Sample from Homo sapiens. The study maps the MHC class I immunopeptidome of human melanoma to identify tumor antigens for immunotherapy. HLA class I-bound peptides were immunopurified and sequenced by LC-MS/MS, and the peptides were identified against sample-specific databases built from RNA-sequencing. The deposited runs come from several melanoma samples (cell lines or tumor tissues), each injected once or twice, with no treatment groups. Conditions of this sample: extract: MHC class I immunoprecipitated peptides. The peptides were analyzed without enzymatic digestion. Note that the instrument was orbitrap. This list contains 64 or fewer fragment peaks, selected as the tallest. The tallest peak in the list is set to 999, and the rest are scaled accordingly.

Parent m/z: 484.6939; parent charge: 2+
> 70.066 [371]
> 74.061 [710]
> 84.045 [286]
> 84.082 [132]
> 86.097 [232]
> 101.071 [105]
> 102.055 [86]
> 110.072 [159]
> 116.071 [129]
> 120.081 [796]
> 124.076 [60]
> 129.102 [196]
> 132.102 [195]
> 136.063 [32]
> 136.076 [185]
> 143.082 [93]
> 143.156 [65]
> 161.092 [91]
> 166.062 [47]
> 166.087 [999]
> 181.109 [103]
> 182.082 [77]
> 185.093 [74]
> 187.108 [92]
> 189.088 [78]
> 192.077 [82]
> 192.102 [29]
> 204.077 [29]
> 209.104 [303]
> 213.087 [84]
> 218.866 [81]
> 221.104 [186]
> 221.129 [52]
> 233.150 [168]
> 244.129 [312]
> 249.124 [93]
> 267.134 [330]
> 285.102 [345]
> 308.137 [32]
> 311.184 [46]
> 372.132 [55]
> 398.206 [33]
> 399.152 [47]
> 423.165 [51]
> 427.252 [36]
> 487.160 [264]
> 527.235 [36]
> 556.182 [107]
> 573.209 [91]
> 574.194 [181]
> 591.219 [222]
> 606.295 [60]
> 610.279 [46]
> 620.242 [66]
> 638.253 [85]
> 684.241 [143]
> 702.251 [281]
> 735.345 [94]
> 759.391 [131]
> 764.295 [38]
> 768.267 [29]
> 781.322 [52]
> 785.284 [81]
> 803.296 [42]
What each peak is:
74.061  Imm-T
84.045  Imm-Q-17
101.071  Imm-Q
110.072  Imm-H
120.081  Imm-F
166.087  y1
221.104  b2-64
249.124  y2-18
267.134  y2
285.102  b2
308.137  b3-64
372.132  b3
423.165  b4-64
487.160  b4
556.182  b5-18
574.194  b5
638.253  b6-64
684.241  b6-18
702.251  b6
785.284  b7-18
803.296  b7
First choice: M[Oxidation]HSDSQTF
Match probability: 99%
Mods: oxidation on M1
Chemical formula: C39H57N11O16S
Precursor error: +2.8 ppm
Explained intensity: 54%
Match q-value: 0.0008
Protein: Calpain-7 (CAPN7, Q9Y6W3)
Location: 410-417
Taxon: Homo sapiens
Order not shown by the fragments: M1-H2